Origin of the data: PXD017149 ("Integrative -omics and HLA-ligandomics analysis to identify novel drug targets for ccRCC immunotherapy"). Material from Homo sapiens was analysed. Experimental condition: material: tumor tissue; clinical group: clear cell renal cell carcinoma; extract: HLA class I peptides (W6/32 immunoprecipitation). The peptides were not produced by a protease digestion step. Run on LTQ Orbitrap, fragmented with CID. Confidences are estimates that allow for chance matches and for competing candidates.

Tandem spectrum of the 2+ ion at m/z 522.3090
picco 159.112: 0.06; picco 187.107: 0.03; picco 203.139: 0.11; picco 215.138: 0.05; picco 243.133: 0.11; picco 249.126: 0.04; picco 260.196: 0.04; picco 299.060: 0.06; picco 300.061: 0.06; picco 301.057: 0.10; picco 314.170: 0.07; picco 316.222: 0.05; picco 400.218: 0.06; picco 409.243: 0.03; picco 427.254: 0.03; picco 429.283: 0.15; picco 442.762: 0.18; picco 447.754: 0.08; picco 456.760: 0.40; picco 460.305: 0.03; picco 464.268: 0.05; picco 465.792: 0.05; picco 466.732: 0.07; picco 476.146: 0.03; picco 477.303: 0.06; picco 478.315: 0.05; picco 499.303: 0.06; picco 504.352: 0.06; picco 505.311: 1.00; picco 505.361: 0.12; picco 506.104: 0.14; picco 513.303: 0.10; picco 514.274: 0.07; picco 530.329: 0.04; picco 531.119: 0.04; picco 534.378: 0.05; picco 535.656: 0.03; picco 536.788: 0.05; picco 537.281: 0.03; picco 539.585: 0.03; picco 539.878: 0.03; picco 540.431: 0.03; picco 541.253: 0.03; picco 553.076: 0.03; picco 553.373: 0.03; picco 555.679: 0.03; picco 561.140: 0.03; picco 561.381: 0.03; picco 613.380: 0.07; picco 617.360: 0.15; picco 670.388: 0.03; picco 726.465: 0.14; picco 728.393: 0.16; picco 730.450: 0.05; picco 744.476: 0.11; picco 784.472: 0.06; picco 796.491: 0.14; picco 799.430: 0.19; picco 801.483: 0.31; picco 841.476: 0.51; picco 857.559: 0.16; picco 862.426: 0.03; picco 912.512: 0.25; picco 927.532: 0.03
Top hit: LESRELLAL (probable)
Modifications: none
Molecular formula: C46H82N12O15
Monoisotopic mass: 1042.6023 Da
Error: +1.1 ppm
Intensity explained: 33%
Protein match: 60S ribosomal export protein NMD3 (NMD3, Q96D46)
Position in protein: 73-81
Observed mass: 1042.603 Da
Marked peaks: 203.139 (y2), 316.222 (y3), 801.483 (y7), 243.133 (b2), 728.393 (b6), 841.476 (b7), 912.512 (b8), 456.760 (b8++), 447.754 (b8-H2O++), 215.138 (a2), 513.303 (parent-H2O++), 427.254 (internal ELLA)